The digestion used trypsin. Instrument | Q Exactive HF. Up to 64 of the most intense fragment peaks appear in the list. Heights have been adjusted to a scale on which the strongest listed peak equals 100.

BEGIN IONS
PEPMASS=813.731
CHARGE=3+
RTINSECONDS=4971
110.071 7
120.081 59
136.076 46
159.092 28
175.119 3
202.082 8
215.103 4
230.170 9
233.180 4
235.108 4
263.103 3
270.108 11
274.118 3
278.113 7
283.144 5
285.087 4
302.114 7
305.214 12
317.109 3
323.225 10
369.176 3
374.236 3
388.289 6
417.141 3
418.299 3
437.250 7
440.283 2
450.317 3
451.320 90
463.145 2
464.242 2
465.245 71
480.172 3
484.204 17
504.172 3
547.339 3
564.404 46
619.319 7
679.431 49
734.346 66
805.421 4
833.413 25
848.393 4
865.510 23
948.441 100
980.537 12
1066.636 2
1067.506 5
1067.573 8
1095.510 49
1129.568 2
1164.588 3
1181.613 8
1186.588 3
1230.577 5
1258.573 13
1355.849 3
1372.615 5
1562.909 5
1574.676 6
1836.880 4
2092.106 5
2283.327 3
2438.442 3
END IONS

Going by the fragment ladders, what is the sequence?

In neutral form, the 3+ precursor at m/z 813.731 has a mass of 2438.171 Da.

y ladder, read from the C-terminal end, beginning with water plus a proton (19.018):
y1 451.320: +432.302 = K(+304.21)
y2 564.404: +113.084 = L/I
y3 679.431: +115.027 = D
y4 865.510: +186.079 = W
y5 980.537: +115.027 = D
y6 1067.573: +87.036 = S
y7 1181.613: +114.040 = N
Gap from the last y ion to MH+: 1257.57 = a gap of unknown composition

Stepping through the b ions from the N-terminus, beginning from a proton (1.007):
b1 465.245: +464.238 = C(+57.02) with the terminal +304.21
b3 619.319: +154.074 = a gap (could be G + P, in either order)
b4 734.346: +115.027 = D
b5 833.413: +99.067 = V
b6 948.441: +115.028 = D
b7 1095.510: +147.069 = F
b8 1258.573: +163.063 = Y
b9 1372.615: +114.042 = N
b11 1574.676: +202.061 = a gap (could be A + M, or D + S, in either order)

Combined: [+304.2071]-C[+57.0215]{154.074}DVDFYNSDWDLK[+304.2071]. These steps give only the mass of each gap. Any L could be I.

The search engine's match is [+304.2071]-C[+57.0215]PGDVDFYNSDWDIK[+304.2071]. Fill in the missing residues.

154.074 = PG (calculated 154.074)
Calculated mass 2438.171 Da; observed 2438.171 Da.

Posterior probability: 99%
Marked peaks:
- y1, 451.32
- y2, 564.40
- y3, 679.43
- y4, 865.51
- y5, 980.54
- y6, 1067.57
- y7, 1181.61
- b1, 465.25
- b3, 619.32
- b4, 734.35
- b5, 833.41
- b6, 948.44
- b7, 1095.51
- b8, 1258.57
- b9, 1372.62
- b11, 1574.68
- y7-NH3, 1164.59
- a1, 437.25
- a5, 805.42
- a8, 1230.58
- internal NS, 202.08
- internal DV, 215.10
- internal DF-CO, 235.11
- internal DF, 263.10
- internal PGD, 270.11
- internal DW-CO, 274.12
- internal YN, 278.11
- internal DW, 302.11
- internal NSD, 317.11
- internal PGDV, 369.18
- internal DWD, 417.14
- internal YNSD, 480.17
- internal PGDVD, 484.20
- internal SDWD, 504.17
- Imm-F, 120.08
- Imm-Y, 136.08
- Imm-W, 159.09
- cleaved tag, 305.21